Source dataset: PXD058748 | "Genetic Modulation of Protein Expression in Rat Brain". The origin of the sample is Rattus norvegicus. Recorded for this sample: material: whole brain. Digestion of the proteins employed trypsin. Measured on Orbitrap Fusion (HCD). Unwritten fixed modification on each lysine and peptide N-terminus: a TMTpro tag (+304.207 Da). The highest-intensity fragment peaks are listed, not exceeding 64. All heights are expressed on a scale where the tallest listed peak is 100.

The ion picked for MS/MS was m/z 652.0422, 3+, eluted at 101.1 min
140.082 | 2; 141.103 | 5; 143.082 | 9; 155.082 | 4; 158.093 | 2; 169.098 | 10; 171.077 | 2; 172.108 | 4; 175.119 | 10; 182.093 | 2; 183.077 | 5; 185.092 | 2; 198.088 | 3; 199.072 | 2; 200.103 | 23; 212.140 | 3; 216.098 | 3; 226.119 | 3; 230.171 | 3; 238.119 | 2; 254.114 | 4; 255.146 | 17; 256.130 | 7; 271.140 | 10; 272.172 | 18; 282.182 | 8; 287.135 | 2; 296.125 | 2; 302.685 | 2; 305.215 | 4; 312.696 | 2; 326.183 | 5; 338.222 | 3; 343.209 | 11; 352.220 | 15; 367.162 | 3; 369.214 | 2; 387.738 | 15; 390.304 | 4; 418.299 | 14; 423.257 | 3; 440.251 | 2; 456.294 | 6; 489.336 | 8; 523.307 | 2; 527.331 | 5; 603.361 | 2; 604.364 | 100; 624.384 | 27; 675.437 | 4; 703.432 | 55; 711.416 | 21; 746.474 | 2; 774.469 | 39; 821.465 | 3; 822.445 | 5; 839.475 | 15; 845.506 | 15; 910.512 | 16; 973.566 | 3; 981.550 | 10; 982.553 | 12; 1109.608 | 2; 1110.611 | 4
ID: LADVAAQAAQSPALAPR (99%)
Formula: C79[13C]7H145N23[15N]2O26
Calculated monoisotopic mass: 1953.0968 Da
Mass error: +4.1 ppm
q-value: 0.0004
Measured neutral mass: 1953.105 Da
Order not fixed by the main ion series: none
Ions assigned: b3 = 604.364, b4 = 703.432, b5 = 774.469, y6 = 624.384, int(AQ) = 200.103, y7 = 711.416, y2 = 272.172, y2-NH3 = 255.146, y9 = 910.512, y8 = 839.475, b6 = 845.506, b1 = 418.299, y10 isotope = 982.553, y3 = 343.209, int(AAQ) = 271.140, y10 = 981.550, y1 = 175.119, int(PA) = 169.098, int(AA) = 143.082, int(PAL) = 282.182, b2 = 489.336, int(SPA) = 256.130, y4 = 456.294, y3-NH3 = 326.183, y8-NH3 = 822.445, y5 = 527.331, int(PA-CO) = 141.103, a4 = 675.437, a1 = 390.304, y3^2+ = 172.108, cleaved tag = 305.215, int(QS-H2O) = 198.088, b7 = 973.566, int(QS) = 216.098, y8-H2O = 821.465, int(SPAL) = 369.214, int(SP) = 185.092, y11 = 1109.608, int(SPA-H2O) = 238.119, int(AQS) = 287.135, a5 = 746.474, y1-NH3 = 158.093, y6^2+ = 312.696